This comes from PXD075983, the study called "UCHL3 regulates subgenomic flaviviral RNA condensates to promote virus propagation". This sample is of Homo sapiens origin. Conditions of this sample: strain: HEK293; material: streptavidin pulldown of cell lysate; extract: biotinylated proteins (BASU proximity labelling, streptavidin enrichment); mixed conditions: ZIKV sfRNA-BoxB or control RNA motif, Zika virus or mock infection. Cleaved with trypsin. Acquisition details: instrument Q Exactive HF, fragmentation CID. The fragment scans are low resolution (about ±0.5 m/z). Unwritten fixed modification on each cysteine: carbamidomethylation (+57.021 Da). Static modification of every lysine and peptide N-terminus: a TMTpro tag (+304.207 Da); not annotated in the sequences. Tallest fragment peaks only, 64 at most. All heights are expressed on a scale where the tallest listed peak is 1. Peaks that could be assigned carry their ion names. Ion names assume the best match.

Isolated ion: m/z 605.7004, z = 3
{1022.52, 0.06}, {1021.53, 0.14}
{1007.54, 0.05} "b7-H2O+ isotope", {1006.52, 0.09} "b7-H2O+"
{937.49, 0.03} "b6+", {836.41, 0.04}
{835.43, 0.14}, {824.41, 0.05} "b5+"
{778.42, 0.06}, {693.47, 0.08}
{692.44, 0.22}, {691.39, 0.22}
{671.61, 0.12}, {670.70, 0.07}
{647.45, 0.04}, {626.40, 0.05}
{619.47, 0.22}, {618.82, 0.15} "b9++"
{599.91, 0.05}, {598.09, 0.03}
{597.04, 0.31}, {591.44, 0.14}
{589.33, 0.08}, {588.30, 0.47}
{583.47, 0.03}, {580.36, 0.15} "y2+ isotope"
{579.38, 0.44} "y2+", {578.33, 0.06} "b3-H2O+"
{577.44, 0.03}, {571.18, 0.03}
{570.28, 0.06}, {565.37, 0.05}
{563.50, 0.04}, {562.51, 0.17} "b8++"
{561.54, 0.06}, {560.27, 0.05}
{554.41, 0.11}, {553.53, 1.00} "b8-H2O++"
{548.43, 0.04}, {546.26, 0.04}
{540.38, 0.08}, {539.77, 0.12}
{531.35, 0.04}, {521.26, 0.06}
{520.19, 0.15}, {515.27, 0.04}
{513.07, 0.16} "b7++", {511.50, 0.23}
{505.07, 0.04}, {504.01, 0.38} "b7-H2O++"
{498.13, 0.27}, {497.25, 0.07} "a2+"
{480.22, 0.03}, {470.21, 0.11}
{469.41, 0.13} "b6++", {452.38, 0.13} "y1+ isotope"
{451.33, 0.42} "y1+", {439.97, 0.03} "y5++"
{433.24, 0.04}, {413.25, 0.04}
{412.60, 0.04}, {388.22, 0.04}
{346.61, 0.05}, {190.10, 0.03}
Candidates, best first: {"YGAEVISVLQK": 0.99}
Modifications: only the fixed ones
Monoisotopic mass: 1814.0799 Da
Protein match: RecQ-like DNA helicase BLM (BLM, P54132)
Location: 1274-1284
Taxon: Homo sapiens
Order taken from the database: Y1-V5